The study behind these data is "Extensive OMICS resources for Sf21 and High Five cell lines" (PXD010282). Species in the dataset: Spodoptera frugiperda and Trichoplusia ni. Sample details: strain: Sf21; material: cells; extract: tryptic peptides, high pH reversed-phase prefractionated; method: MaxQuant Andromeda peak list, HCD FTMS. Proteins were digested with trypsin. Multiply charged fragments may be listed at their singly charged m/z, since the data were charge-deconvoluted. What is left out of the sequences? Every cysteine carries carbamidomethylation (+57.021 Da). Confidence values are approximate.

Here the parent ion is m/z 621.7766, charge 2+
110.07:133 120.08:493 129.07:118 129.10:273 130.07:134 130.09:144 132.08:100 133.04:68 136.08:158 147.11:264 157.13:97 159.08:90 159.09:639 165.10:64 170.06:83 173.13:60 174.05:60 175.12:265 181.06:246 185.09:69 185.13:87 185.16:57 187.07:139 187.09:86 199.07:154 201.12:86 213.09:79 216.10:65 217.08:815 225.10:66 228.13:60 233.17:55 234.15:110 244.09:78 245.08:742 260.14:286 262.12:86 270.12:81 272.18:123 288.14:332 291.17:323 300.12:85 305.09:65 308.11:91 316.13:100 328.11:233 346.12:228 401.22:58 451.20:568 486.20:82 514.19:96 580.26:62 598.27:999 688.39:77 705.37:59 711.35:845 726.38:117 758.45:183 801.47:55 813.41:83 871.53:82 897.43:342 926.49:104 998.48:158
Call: DETWIFCGSK
Assignment confidence: high
Mods: only the fixed ones; Monoisotopic mass: 1241.5387 Da; Residues the ladder does not order: D1-E2
Assignments:
mz,ion
147.11,y1+ +K
234.15,y2+ +S
291.17,y3+ +G
451.20,y4+ +C
598.27,y5+ +F
711.35,y6+ +I
897.43,y7+ +W
998.48,y8+ +T
245.08,b2+ +DE
346.12,b3+ +T
129.10,y1-H2O+
130.09,y1-NH3+
580.26,y5-H2O+
328.11,b3-H2O+
514.19,b4-H2O+
217.08,a2+
260.14,int. TW-CO
270.12,int. TW-H2O
288.14,int. TW
305.09,int. CGS
308.11,int. FC
401.22,int. TWI
120.08,imm F
133.04,imm C(cam)
159.09,imm W